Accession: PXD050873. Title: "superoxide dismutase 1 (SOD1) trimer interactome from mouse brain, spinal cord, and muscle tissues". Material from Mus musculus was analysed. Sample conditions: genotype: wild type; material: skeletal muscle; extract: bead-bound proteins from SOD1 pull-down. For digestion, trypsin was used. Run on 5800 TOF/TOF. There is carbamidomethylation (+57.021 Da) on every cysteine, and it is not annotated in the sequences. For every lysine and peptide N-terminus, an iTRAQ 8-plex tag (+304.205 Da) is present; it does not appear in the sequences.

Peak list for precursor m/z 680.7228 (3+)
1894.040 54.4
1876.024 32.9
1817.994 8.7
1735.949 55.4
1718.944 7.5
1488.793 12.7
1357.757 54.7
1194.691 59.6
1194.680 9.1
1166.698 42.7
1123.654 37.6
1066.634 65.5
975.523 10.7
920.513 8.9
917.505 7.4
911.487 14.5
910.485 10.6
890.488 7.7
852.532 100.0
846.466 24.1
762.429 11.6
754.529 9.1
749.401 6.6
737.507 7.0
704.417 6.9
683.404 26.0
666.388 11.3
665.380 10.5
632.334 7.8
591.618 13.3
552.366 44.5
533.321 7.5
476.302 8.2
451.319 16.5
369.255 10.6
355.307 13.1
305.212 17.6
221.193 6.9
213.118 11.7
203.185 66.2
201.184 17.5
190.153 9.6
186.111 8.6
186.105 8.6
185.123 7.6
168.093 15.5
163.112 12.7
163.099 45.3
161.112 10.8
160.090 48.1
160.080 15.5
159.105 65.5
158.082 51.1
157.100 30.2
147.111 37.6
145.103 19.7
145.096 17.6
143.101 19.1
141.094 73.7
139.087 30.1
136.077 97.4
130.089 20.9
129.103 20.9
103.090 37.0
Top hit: KDVDGAYMTK (secure, 99%)
Modifications: only the fixed ones | Elemental formula: C69[13C]21H150N21[15N]3O26S | Calculated monoisotopic mass: 2039.1489 Da | Bonds covered: 9 of 9 | Organism: Homo sapiens | Observed mass: 2039.147 Da | Residues the ladder does not order: none
Fragment ions: y1 = 451.319, y2 = 552.366, y3 = 683.404, y4 = 846.466, y5 = 917.505, b1 = 737.507, b1++ = 369.255, b2 = 852.532, b3++ = 476.302, b4 = 1066.634, b5 = 1123.654, b6 = 1194.691, b7 = 1357.757, b8 = 1488.793, a6 = 1166.698, immonium Y = 136.077, intact tag = 305.212